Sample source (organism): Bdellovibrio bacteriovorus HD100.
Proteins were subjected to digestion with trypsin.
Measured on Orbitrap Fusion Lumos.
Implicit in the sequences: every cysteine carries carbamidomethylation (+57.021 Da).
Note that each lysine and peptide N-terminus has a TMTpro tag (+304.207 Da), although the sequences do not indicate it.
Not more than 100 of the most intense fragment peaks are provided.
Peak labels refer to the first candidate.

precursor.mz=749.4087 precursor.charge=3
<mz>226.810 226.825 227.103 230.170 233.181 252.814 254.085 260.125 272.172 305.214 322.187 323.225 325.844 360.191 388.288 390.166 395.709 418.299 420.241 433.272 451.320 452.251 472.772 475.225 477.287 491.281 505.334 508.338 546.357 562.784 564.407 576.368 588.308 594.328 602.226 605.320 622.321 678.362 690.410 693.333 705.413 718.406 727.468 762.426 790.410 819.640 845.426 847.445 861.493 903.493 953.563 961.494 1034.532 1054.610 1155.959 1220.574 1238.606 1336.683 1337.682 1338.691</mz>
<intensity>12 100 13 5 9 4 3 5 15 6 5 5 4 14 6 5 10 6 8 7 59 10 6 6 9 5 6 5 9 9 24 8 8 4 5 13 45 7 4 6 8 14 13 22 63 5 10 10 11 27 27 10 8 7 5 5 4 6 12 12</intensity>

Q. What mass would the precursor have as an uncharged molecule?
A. 2245.204 Da, calculated as (m/z − 1.00728) × 3.

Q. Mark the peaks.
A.
y1 +K 451.320
y2 +I 564.407
y3 +Y 727.468
y5 +PE 953.563
y5(2+) 477.287
y6 +T 1054.610
b1 +D 420.241
b2 +A 491.281
b3 +M 622.321
b5 +PA 790.410
b6 +I 903.493
b7 +M 1034.532
a3 594.328
int. SAT 260.125
int. PEY 390.166
tag ion 305.214

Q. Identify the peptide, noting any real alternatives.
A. {"DAMPAIMSATPEYIK": "99%"}
Probable co-eluting peptide: TVAEGVTEYM[Oxidation]AWLNRDA, charge 3, m/z 749.37; its peaks: y4 475.225, b2 505.334, b3 576.368, y5 588.308, b4 705.413, y7 845.426